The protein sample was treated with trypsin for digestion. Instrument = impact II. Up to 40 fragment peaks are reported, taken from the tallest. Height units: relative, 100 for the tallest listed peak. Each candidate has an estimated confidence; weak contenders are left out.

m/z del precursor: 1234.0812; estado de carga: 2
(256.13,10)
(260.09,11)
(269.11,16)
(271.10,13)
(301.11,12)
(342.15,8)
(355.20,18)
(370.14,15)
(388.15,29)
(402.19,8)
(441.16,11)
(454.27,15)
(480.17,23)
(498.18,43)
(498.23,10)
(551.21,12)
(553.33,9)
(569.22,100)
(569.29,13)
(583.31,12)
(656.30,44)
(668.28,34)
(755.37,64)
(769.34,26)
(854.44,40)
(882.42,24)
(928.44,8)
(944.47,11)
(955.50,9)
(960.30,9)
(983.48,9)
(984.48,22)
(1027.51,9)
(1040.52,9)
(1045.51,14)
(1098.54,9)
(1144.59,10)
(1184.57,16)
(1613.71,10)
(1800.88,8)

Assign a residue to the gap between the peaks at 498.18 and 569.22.
The residue matching the gap of 71.04 is alanine (A), residue mass 71.04.

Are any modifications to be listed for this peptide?
No reportable modification.

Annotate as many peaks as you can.
256.13 int PSA; 260.09 int DGS; 269.11 y2; 301.11 int AGDG; 355.20 int PSAV; 441.16 y4; 454.27 int PSAVV; 480.17 y5-H2O; 498.18 y5; 498.23 b4; 551.21 y6-H2O; 569.22 y6; 583.31 int PSAVVE; 656.30 b6; 668.28 y7; 755.37 b7; 769.34 y8; 854.44 b8; 882.42 y9; 983.48 b9; 1040.52 b10; 1184.57 b12; 1613.71 y18

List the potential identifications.
VDWPSAVVEGGSSGSGLLTVAGDGSY (very strong, 99%)

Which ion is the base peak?
The m/z 569.22 peak is y6, meaning the last 6 residues (AGDGSY), charge 1+.

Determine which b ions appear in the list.
b4, b6, b7, b8, b9, b10 and b12.

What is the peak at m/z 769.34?
You are looking at y8 at m/z 769.34, which corresponds to the last 8 residues (TVAGDGSY), charge 1+.